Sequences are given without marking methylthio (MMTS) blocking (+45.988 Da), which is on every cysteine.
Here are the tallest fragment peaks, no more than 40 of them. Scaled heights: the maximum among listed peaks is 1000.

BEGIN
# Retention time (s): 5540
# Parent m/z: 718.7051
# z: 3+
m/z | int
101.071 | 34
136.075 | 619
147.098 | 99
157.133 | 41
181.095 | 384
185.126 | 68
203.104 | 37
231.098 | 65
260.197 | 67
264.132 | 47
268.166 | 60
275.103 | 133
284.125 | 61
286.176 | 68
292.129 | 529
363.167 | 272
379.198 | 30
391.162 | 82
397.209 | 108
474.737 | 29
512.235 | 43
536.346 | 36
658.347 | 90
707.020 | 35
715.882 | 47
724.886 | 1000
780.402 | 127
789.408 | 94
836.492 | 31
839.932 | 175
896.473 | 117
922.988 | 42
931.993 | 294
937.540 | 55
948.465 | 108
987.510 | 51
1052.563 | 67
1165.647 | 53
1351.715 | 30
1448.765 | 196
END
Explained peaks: y2 260.20; y4 536.35; y7 836.49; y8 937.54; y9 1052.56; y10 1165.65; y12 1351.72; y13 1448.77; y13^2 724.89; y14^2 789.41; y15^2 839.93; y16^2 896.47; y17^2 931.99; b2 292.13; b3 363.17; y13-H2O^2 715.88; y14-H2O^2 780.40; y17-H2O^2 922.99; y18-NH3^2 987.51; b2-NH3 275.10; a2 264.13; internal TE-CO 203.10; internal TE 231.10; internal ALT-H2O 268.17; internal EPG 284.13; internal ALT 286.18; internal PGEL 397.21; internal PGELD 512.24; Imm-Q 101.07; Imm-Y 136.08
Candidate: YQALTEPGELDTGKDLYIK
Conf.: high
Modifications: none
Theoretical neutral mass: 2153.0892 Da
Explained intensity: 83%
Bonds covered: 12 of 18
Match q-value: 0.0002

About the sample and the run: The sample derives from Heligmosomoides polygyrus bakeri. Sample details: material: excretory-secretory products; time: L4 stage (6 days post infection). For digestion, trypsin was used. Measured on LTQ Orbitrap Elite.